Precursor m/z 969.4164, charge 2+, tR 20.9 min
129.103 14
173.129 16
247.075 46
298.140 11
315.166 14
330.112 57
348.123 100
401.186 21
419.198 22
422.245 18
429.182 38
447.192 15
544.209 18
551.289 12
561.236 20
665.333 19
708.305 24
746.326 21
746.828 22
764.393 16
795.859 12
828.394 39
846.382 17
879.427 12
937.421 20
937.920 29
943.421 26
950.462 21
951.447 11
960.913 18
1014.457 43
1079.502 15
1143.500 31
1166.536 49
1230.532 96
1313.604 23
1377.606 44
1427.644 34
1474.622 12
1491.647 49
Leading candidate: MDTVNFSEADYNEM(ox)KK [very high]
Mods: oxidation on M14
Molecular formula: C81H124N20O31S2
Mass error: -0.0 ppm
Share of listed intensity explained: 95%
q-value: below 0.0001
Protein's organism: Methanococcus maripaludis
Residues the ladder does not order: M1-D2, M14-K16
Fragment annotation: 422.245 [y3 +M(ox)KK]; 551.289 [y4 +E]; 665.333 [y5 +N]; 828.394 [y6 +Y]; 943.421 [y7 +D]; 1014.457 [y8 +A]; 1143.500 [y9 +E]; 1230.532 [y10 +S]; 1377.606 [y11 +F]; 1491.647 [y12 +N]; 746.326 [y12(2+)]; 795.859 [y13(2+) +V]; 846.382 [y14(2+) +T]; 247.075 [b2 +MD]; 348.123 [b3 +T]; 447.192 [b4 +V]; 561.236 [b5 +N]; 708.305 [b6 +F]; 129.103 [y1-H2O]; 764.393 [y6-CH4SO]; 879.427 [y7-CH4SO]; 950.462 [y8-CH4SO]; 1079.502 [y9-CH4SO]; 1166.536 [y10-CH4SO]; 1313.604 [y11-CH4SO]; 1427.644 [y12-CH4SO]; 1474.622 [y12-NH3]; 330.112 [b3-H2O]; 429.182 [b4-H2O]; 544.209 [b5-NH3]; 419.198 [a4]; 937.421 [precursor-CH4SO(2+)]; 960.913 [precursor-NH3(2+)]; 315.166 [internal TVN]; 746.828 [y12(2+) 13C]; 937.920 [precursor-CH4SO(2+) 13C]

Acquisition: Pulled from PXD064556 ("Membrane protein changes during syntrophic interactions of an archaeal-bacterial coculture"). Organisms in this study: Nitratidesulfovibrio vulgaris str. Hildenborough and Methanococcus maripaludis S2. Sample conditions: treatment: monoculture; material: whole cells; medium: CCMA medium, anaerobic, 37 °C; time: stationary phase. The proteins had been digested by trypsin. Fragment spectra were generated by HCD and measured on Orbitrap Exploris 480.